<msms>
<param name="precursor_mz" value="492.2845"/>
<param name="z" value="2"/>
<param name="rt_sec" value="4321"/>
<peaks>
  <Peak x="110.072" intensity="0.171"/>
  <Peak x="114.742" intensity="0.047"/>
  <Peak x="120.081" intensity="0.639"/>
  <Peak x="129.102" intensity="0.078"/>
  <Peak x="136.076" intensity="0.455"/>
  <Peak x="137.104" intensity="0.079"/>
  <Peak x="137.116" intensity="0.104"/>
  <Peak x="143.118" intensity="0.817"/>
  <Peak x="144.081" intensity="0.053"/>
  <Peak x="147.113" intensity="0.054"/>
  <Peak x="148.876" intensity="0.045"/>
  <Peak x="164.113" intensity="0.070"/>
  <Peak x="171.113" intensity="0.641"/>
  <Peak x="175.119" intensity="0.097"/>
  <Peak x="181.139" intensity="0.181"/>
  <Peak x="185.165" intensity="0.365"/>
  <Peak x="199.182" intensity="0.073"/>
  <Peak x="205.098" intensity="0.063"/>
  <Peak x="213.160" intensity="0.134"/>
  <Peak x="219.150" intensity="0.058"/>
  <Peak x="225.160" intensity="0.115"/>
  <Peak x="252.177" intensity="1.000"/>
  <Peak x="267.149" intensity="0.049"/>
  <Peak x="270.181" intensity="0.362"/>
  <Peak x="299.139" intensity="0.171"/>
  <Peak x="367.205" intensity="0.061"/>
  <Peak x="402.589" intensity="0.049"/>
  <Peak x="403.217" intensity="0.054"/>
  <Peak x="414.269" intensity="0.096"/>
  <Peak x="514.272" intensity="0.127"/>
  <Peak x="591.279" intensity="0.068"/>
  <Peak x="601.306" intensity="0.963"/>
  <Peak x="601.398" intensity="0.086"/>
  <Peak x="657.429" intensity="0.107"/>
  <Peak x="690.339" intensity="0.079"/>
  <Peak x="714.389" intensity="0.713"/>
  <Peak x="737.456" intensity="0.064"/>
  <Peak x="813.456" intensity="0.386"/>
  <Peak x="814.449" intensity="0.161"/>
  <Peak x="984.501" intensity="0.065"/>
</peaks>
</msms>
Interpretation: GIVISFDAR(+6) (secure)
Modifications: a heavy SILAC label on R9
Elemental formula: C38[13C]6H72N12O13
Calculated monoisotopic mass: 982.5543 Da
Precursor error: +0.1 ppm
Intensity explained: 72%
Bond coverage: 7 of 8
Protein's organism: Homo sapiens
Residues the ladder does not order: G1-I2
Fragment ions: [(120.081, "Imm-F"), (143.118, "a2"), (164.113, "y1-NH3"), (171.113, "b2"), (181.139, "y1"), (185.165, "internal IV-CO"), (213.160, "internal IV"), (252.177, "y2"), (270.181, "b3"), (367.205, "y3"), (514.272, "y4"), (601.306, "y5"), (714.389, "y6"), (813.456, "y7")]

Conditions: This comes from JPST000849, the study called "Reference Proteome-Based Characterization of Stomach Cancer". Sample origin: Homo sapiens. Experimental condition: strain: SNU-1; material: cells; health: stomach cancer; fraction: fraction 7. Proteolysis: trypsin. Spectra were acquired by HCD fragmentation; the instrument was Q Exactive.